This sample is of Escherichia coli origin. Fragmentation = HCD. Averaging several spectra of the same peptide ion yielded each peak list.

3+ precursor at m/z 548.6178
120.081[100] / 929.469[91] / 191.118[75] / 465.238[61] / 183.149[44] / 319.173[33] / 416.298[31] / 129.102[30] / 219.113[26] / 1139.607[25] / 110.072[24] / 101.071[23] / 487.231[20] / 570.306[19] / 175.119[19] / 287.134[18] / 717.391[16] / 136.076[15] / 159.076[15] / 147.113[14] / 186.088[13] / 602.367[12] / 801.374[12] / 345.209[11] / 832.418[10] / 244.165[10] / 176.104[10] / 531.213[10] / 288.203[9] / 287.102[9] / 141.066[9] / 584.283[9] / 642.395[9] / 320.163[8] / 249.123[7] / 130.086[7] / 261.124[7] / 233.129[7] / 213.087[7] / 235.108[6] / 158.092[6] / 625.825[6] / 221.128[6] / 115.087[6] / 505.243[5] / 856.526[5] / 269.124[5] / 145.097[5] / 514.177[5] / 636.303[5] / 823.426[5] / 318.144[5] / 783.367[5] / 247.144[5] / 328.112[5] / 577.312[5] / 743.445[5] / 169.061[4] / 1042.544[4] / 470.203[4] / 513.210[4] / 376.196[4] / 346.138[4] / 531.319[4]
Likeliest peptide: AFTGQPLPDDADLRK
Reliability: 0.99
Protein match: Met repressor (metJ, P0A8U6)
Protein positions: 65-79
Ions assigned: 120.08 (imm F), 929.47 (y8), 191.12 (a2), 465.24 (y8++), 416.30 (y3), 129.10 (y1-H2O), 219.11 (b2), 1139.61 (y10), 101.07 (imm Q), 487.23 (b5-H2O), 570.31 (y10++), 287.13 (int. TGQ), 717.39 (y6), 159.08 (int. TG), 147.11 (y1), 186.09 (int. GQ), 602.37 (y5), 832.42 (y7), 141.07 (int. TG-H2O), 584.28 (b6-H2O), 320.16 (b3), 249.12 (int. FT), 130.09 (y1-NH3), 213.09 (int. PD), 158.09 (int. GQ-CO), 625.83 (y11-NH3++), 221.13 (int. FT-CO), 505.24 (b5), 269.12 (int. TGQ-H2O), 514.18 (int. PDDAD), 328.11 (int. PDD), 1042.54 (y9), 531.32 (y4)